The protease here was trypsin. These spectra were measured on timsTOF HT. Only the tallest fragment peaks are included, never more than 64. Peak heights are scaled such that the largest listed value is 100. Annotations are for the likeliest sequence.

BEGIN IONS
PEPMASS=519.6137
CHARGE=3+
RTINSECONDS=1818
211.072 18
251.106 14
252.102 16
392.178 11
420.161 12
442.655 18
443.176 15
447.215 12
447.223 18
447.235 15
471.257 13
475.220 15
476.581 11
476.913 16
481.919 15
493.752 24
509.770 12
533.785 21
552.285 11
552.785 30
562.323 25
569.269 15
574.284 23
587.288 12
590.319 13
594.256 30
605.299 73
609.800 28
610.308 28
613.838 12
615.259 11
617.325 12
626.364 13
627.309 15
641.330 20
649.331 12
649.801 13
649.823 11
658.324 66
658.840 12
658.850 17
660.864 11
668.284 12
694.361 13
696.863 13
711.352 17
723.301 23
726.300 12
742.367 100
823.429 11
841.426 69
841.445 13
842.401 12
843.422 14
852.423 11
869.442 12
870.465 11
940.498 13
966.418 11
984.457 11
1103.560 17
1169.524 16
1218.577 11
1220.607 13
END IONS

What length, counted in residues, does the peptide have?
Number of residues: 13.

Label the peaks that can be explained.
y3 = 447.235, internal PDYV = 475.220, y12+++ = 481.919, y9++ = 552.285, internal PDYVV = 574.284, y5-H2O = 587.288, y5 = 605.299, y10++ = 609.800, b5 = 617.325, y11-H2O++ = 649.331, y11-NH3++ = 649.801, y11++ = 658.324, b12-H2O++ = 696.863, y6 = 742.367, y7-H2O = 823.429, y7 = 841.426, y8 = 940.498, y9 = 1103.560, y10 = 1218.577

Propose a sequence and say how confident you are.
IKPDYVVHGTNWK
How sure: secure, 99%
Runners-up: none